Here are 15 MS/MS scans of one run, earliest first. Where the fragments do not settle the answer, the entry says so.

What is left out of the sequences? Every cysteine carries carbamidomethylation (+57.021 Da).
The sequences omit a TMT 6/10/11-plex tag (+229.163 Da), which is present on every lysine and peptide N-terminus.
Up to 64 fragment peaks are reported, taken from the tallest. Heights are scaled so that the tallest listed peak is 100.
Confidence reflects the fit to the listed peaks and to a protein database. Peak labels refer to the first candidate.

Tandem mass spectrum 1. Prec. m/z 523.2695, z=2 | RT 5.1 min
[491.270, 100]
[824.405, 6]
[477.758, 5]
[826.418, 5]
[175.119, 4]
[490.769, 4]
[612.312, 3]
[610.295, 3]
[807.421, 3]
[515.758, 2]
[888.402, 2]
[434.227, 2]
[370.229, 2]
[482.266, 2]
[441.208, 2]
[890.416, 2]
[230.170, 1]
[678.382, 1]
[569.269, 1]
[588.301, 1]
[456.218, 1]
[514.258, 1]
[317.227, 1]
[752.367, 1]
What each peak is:
175.12 y1
612.31 y6
434.23 b2
588.30 b4
441.21 y4-NH3
370.23 b2-CH4SO
678.38 b6-CH4SO
807.42 b7-CH4SO
491.27 p-CH4SO++
514.26 p-H2O++
230.17 cleaved tag
Assignment: GM(+15.99)PGPGER (confidence 0.75); else another sequence or form (confidence 0.25)

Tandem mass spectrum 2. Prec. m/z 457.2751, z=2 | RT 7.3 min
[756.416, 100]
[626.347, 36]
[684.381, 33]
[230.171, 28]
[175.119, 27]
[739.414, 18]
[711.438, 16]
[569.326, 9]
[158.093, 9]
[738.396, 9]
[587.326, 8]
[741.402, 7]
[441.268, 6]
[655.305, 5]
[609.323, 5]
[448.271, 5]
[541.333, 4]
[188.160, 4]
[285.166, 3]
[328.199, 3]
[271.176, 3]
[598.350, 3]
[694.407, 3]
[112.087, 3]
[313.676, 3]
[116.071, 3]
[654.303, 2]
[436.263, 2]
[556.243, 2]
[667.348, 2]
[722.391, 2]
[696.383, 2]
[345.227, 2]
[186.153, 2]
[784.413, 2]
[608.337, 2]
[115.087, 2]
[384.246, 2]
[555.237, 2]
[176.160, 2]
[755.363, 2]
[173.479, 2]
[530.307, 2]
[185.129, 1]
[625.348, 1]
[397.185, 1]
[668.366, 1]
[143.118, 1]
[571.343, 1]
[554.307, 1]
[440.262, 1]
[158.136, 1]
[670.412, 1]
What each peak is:
175.12 y1
345.23 y3
530.31 y5
587.33 y6
384.25 b2
441.27 b3
569.33 b4
626.35 b5
158.09 y1-NH3
271.18 y2-NH3
328.20 y3-NH3
608.34 b5-H2O
609.32 b5-NH3
541.33 a4
598.35 a5
448.27 p-H2O++
112.09 R-NH3 immonium
230.17 cleaved tag
Assignment: PGGQGLR (confidence 0.90)

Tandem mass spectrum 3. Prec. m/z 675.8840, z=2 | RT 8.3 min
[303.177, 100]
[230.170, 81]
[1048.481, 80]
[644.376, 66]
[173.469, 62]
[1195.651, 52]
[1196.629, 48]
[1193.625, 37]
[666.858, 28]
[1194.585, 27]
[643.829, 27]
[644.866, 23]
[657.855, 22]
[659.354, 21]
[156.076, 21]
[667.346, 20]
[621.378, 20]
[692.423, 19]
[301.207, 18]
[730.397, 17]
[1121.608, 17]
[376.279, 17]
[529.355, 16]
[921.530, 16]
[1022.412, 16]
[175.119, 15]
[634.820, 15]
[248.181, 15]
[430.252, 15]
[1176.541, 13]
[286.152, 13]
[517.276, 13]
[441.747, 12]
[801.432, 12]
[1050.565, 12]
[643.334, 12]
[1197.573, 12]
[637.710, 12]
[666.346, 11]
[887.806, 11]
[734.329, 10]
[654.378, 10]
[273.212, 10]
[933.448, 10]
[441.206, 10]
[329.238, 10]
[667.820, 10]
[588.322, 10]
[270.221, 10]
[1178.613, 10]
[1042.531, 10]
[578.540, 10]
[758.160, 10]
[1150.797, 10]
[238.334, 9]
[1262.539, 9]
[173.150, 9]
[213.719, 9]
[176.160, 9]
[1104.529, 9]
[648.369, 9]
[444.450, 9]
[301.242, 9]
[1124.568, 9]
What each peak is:
376.28 y1
621.38 y4
692.42 y5
921.53 y8
1050.57 y9
301.21 b1
430.25 b2
517.28 b3
588.32 b4
659.35 b5
730.40 b6
801.43 b7
273.21 a1
230.17 cleaved tag
Assignment: AESAAAASSK (confidence 0.95)

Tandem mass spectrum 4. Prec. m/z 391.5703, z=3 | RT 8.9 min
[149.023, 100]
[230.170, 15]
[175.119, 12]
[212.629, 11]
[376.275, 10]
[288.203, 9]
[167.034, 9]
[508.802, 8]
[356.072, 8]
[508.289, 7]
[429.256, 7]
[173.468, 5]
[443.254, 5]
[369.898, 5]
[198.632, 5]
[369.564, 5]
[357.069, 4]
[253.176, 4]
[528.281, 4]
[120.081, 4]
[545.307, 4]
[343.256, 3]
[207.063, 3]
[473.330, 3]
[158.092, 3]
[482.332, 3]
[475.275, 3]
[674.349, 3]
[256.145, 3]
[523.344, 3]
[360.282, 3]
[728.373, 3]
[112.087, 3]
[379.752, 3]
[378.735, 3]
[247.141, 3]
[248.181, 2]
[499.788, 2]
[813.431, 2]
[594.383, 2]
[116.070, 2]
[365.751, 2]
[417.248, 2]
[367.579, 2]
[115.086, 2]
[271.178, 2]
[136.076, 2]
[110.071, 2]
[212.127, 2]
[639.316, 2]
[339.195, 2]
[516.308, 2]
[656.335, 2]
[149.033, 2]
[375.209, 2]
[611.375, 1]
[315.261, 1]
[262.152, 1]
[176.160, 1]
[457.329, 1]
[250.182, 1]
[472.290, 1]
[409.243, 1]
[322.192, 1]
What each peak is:
175.12 y1
288.20 y2
417.25 y3
545.31 y4
674.35 y5
343.26 b1
250.18 b2++
378.74 b4++
443.25 b5++
158.09 y1-NH3
271.18 y2-NH3
528.28 y4-NH3
656.34 y5-H2O
813.43 y6-NH3
482.33 b2-NH3
611.38 b3-NH3
315.26 a1
112.09 R-NH3 immonium
230.17 cleaved tag
Assignment: LREQEIR (confidence 0.95)

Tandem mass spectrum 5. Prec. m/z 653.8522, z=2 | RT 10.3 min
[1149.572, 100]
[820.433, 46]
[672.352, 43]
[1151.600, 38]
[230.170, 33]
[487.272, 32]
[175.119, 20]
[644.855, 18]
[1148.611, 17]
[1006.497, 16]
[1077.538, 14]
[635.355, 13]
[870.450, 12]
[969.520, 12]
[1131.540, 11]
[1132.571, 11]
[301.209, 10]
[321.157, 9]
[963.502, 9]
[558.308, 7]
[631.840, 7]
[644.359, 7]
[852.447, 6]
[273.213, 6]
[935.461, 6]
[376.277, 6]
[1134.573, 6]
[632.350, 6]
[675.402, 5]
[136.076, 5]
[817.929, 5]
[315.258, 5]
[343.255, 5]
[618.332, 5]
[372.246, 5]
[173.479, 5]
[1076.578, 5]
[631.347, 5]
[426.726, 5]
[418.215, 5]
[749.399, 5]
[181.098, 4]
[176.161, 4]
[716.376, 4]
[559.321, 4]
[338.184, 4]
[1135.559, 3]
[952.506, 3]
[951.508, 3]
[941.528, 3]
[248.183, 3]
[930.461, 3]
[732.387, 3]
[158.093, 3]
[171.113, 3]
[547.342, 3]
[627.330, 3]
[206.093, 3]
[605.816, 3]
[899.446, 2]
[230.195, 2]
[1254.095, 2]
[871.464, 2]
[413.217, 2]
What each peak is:
175.12 y1
749.40 y7
820.43 y8
935.46 y9
1006.50 y10
301.21 b1
372.25 b2
487.27 b3
558.31 b4
158.09 y1-NH3
273.21 a1
230.17 cleaved tag
Assignment: AADAEFAAVGR (confidence 0.65); else another sequence or form (confidence 0.35)

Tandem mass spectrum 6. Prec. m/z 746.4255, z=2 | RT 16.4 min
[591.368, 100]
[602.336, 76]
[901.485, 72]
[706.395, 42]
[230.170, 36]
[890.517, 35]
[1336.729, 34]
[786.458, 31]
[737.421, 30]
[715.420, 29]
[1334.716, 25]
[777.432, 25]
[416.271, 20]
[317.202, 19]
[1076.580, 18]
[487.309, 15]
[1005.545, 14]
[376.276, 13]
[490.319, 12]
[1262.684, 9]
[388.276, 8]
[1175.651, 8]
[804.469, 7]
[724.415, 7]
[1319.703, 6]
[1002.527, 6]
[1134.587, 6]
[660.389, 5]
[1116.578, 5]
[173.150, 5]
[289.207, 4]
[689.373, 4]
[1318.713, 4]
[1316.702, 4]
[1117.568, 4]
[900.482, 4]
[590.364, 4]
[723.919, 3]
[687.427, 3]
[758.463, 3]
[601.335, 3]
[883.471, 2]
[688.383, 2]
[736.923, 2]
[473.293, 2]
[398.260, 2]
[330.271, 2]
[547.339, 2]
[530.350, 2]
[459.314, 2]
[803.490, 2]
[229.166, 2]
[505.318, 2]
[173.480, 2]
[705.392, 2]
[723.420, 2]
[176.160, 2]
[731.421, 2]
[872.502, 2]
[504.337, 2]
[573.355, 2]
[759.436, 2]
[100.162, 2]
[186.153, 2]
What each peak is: no assignments
Assignment: unknown

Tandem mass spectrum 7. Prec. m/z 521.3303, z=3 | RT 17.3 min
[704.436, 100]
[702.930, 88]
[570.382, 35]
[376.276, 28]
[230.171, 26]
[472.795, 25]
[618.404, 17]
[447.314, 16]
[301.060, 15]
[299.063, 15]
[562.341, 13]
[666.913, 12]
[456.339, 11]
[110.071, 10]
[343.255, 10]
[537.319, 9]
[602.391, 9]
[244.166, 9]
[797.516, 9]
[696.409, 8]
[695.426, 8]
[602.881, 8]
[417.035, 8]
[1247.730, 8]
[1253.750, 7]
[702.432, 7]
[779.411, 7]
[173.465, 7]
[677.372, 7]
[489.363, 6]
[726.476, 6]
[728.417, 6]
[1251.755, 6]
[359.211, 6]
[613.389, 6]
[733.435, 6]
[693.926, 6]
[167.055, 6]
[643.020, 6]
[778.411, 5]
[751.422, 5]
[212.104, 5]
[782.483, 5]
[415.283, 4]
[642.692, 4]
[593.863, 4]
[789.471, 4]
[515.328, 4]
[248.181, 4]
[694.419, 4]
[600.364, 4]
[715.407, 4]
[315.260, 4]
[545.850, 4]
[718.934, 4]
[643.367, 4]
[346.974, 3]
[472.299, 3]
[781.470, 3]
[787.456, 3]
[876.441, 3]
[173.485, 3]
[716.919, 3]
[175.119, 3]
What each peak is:
376.28 y1
489.36 y2
618.40 y3
733.44 y4
545.85 y5++
602.39 y6++
359.21 b1
472.30 b2
415.28 b3++
472.80 b4++
537.32 b5++
593.86 b6++
515.33 p-H2O+++
230.17 cleaved tag
Assignment: ELKDEIK (confidence 0.90)

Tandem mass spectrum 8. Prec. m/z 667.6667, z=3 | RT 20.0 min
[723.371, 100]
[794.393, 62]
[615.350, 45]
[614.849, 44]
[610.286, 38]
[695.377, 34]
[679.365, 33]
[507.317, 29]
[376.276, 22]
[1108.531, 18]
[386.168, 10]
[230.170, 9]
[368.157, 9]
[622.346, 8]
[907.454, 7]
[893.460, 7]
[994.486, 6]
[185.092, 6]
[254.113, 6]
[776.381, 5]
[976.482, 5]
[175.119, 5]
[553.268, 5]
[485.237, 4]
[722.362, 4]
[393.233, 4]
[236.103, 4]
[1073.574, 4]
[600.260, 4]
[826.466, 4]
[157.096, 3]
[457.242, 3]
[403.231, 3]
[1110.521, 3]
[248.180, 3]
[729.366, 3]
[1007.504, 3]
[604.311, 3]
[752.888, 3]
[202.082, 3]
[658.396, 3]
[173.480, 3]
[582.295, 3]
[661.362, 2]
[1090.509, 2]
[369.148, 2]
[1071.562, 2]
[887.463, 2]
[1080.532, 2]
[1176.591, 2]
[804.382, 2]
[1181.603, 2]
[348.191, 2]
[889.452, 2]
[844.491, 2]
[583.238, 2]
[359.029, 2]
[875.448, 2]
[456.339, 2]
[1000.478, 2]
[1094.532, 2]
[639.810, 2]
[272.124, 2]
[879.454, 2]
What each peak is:
376.28 y1
507.32 y2
622.35 y3
679.37 y4
794.39 y5
893.46 y6
1007.50 y7
1094.53 y8
639.81 y10++
393.23 b1
553.27 b2
610.29 b3
723.37 b4
907.45 b6
994.49 b7
1108.53 b8
776.38 y5-H2O
875.45 y6-H2O
889.45 b6-H2O
976.48 b7-H2O
582.30 a3
695.38 a4
879.45 a6
1080.53 a8
157.10 internal PS-CO
185.09 internal PS
202.08 internal SN
254.11 internal PSS-H2O
272.12 internal PSS
386.17 internal PSSN
485.24 internal PSSNV
600.26 internal PSSNVD
230.17 cleaved tag
Assignment: YCGIPSSNVDGDMK (confidence 0.99)

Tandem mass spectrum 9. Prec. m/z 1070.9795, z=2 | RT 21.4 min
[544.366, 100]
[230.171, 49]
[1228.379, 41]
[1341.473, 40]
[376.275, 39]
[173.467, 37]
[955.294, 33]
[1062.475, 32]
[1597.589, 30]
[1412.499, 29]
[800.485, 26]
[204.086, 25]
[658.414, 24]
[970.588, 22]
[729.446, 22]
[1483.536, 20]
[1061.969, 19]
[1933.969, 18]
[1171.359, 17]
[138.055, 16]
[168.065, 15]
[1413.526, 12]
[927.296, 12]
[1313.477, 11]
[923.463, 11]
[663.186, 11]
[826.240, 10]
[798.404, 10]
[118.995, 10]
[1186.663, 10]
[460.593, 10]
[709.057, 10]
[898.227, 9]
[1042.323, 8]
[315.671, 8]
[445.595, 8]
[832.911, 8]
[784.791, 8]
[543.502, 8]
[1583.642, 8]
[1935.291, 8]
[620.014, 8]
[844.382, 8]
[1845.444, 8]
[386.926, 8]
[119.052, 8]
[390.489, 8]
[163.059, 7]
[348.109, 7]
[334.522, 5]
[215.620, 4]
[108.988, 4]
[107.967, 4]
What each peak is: no assignments
Assignment: none found

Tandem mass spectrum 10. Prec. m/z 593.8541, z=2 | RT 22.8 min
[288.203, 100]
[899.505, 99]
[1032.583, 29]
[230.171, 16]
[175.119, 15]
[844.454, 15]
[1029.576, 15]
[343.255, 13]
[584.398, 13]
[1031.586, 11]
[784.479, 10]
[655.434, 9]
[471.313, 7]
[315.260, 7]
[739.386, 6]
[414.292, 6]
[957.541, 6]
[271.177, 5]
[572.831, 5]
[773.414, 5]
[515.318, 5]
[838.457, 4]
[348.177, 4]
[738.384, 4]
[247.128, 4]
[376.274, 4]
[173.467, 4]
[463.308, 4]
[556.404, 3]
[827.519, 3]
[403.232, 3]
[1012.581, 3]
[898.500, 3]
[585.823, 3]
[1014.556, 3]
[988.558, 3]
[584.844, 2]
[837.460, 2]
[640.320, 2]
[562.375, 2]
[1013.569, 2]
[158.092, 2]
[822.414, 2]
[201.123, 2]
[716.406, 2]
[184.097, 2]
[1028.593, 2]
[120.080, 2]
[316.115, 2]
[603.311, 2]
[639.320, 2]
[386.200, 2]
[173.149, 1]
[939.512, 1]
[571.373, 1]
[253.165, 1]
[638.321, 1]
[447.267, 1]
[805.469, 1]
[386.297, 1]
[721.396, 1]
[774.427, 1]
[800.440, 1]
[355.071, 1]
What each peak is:
175.12 y1
288.20 y2
403.23 y3
603.31 y5
773.41 y7
844.45 y8
343.26 b1
414.29 b2
471.31 b3
584.40 b4
655.43 b5
784.48 b6
899.51 b7
1012.58 b8
158.09 y1-NH3
271.18 y2-NH3
386.20 y3-NH3
315.26 a1
386.30 a2
556.40 a4
584.84 p-H2O++
316.12 internal AED
230.17 cleaved tag
Assignment: IAGIAEDIR (confidence 0.98)

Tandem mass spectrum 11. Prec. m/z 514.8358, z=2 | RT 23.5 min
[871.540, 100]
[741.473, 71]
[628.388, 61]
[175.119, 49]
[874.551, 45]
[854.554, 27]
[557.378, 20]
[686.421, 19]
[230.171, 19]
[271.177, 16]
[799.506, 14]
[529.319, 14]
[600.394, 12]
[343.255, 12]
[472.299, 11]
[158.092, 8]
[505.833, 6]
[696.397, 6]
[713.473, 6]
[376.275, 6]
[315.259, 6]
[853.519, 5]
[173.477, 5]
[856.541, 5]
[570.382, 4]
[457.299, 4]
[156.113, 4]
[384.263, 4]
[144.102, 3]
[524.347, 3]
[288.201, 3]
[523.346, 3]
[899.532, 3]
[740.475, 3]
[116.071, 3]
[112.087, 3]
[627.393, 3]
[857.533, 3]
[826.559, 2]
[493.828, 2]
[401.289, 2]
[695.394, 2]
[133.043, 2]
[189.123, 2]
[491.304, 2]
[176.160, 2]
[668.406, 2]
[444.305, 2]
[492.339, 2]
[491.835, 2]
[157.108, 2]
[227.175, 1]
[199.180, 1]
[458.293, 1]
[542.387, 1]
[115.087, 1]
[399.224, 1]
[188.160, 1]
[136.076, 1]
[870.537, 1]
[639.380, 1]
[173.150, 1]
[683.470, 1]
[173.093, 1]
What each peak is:
175.12 y1
288.20 y2
401.29 y3
557.38 y5
686.42 y6
343.26 b1
472.30 b2
529.32 b3
628.39 b4
741.47 b5
854.55 b6
157.11 y1-H2O
158.09 y1-NH3
271.18 y2-NH3
384.26 y3-NH3
668.41 y6-H2O
315.26 a1
444.31 a2
600.39 a4
713.47 a5
826.56 a6
505.83 p-H2O++
199.18 internal IL-CO
227.18 internal IL
399.22 internal EGVI
112.09 R-NH3 immonium
230.17 cleaved tag
Assignment: LEGVILR (confidence 0.70); else LEGVLLR (confidence 0.20)
Leucine and isoleucine cannot be told apart here.

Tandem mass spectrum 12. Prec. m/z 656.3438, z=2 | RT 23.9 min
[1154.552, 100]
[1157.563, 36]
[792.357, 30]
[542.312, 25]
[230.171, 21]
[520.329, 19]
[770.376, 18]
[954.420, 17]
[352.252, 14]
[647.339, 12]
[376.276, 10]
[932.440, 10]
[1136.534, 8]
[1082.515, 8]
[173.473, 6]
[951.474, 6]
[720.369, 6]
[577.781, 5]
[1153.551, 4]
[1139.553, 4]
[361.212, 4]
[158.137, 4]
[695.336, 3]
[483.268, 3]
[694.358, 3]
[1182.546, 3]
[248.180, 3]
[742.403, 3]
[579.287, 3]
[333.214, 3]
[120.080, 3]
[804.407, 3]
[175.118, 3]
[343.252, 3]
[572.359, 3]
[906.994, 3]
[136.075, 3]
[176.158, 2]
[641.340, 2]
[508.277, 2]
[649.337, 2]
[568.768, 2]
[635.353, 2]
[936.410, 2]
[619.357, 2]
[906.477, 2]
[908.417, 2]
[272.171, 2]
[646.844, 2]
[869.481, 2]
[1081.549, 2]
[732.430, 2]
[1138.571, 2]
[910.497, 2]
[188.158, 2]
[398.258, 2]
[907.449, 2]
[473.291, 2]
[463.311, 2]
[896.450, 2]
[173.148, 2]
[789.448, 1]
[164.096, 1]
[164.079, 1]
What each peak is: no assignments
Assignment: unknown

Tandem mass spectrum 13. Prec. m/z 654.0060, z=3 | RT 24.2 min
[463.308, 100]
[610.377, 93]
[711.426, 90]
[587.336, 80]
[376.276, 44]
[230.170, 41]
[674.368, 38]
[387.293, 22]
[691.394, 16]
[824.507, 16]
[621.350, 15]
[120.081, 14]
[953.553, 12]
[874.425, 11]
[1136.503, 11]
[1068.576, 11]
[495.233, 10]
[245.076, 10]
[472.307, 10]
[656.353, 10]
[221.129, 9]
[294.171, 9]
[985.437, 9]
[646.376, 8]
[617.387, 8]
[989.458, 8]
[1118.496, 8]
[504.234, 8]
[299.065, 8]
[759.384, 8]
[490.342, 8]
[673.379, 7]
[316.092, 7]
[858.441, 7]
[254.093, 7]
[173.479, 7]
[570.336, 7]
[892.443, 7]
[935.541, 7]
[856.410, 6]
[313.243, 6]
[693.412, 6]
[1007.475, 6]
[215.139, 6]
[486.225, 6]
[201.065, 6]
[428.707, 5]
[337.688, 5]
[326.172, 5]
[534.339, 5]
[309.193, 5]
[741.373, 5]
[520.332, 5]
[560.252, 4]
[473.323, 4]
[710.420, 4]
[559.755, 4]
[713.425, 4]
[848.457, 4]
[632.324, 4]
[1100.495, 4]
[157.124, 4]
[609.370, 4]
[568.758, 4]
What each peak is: no assignments
Assignment: no confident match

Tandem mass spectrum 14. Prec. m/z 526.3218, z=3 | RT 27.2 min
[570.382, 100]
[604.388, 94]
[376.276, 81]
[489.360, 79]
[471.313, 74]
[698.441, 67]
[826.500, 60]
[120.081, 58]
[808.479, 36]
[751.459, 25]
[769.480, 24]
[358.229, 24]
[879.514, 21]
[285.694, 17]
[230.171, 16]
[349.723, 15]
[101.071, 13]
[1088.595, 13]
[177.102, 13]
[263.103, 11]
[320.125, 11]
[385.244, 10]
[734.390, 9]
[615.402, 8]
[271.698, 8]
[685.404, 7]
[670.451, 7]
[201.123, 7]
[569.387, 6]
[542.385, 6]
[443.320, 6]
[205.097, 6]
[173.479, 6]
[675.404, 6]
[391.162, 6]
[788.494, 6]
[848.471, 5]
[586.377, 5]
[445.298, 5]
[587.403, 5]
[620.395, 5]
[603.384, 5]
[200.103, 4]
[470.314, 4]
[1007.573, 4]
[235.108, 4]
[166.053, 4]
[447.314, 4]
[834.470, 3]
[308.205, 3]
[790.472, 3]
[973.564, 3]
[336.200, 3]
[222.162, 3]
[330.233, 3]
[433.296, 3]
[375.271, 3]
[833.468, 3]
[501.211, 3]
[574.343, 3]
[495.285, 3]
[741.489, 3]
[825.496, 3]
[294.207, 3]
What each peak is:
376.28 y1
489.36 y2
604.39 y3
751.46 y4
808.48 y5
879.51 y6
1007.57 y7
358.23 b1
471.31 b2
570.38 b3
698.44 b4
769.48 b5
826.50 b6
973.56 b7
1088.60 b8
586.38 y3-H2O
790.47 y5-H2O
495.29 y7-H2O++
330.23 a1
443.32 a2
542.39 a3
177.10 internal GF-CO
200.10 internal QA
205.10 internal GF
235.11 internal FD-CO
263.10 internal FD
320.13 internal GFD
391.16 internal AGFD
101.07 Q immonium
120.08 F immonium
230.17 cleaved tag
Assignment: QLVQAGFDLK (confidence 0.99)

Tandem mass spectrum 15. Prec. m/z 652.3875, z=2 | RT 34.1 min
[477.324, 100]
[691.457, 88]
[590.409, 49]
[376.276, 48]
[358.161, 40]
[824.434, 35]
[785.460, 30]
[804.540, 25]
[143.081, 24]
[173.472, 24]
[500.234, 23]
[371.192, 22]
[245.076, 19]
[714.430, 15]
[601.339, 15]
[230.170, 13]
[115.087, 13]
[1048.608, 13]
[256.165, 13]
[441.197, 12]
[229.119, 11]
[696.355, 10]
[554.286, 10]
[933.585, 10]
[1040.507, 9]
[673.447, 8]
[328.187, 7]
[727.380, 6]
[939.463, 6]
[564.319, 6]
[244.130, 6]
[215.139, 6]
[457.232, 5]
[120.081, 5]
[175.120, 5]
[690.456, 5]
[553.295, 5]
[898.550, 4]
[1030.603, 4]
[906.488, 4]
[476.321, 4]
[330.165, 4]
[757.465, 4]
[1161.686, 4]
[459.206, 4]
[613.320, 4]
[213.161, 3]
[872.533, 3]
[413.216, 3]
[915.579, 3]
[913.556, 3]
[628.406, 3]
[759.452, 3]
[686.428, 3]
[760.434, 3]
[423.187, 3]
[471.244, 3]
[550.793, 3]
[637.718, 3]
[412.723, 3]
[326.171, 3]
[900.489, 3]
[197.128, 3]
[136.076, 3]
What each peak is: no assignments
Assignment: unknown

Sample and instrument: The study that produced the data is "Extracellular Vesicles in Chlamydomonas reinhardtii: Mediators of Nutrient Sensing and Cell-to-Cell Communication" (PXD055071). This sample is of Chlamydomonas reinhardtii origin. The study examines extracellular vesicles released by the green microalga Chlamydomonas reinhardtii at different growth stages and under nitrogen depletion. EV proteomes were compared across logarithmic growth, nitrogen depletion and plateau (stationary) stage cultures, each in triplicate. Conditions of this sample: material: extracellular vesicles from culture medium. enzyme=trypsin. Spectra were recorded on Orbitrap Fusion using HCD fragmentation.